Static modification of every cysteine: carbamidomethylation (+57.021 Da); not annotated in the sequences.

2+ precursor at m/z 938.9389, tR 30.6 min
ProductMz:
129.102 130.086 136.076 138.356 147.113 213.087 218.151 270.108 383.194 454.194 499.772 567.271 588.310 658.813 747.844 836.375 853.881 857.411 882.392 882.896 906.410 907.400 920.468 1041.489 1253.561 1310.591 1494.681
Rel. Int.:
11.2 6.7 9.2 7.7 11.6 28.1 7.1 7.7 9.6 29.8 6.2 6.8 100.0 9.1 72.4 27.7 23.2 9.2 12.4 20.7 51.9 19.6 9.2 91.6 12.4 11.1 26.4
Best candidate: LGPDPSGPDPSGPDPSGTAR
Est. probability: 90%
Mods: none
Monoisotopic mass: 1875.8599 Da
Mass error: +1.8 ppm
Protein: 2-amino-4-hydroxy-6-hydroxymethyldihydropteridine diphosphokinase (folK, Q0RB57)
Measured neutral mass: 1875.863 Da
Residues whose order the peaks leave open: P3-D4, P5-S6, P8-D9, P10-S11, G12-D14, P15-R20
Assignments: 213.087 internal PD, 270.108 internal GPD, 383.194 b4, 454.194 internal PDPSG, 567.271 b6, 588.310 y6, 747.844 y16++, 836.375 b9, 853.881 y18++, 857.411 y9, 882.392 y19++, 882.896 y19++ 13C, 1041.489 y11, 1253.561 y13, 1310.591 y14, 1494.681 y16

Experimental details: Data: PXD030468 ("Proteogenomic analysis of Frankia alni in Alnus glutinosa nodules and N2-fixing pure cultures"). Sample species: Frankia alni. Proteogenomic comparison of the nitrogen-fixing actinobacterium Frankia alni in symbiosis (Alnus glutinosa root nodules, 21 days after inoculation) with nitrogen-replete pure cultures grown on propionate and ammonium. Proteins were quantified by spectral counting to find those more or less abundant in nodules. Sample details: strain: ACN14a. Enzymatic digestion was performed using trypsin. The experiment used Q Exactive HF as its mass spectrometer.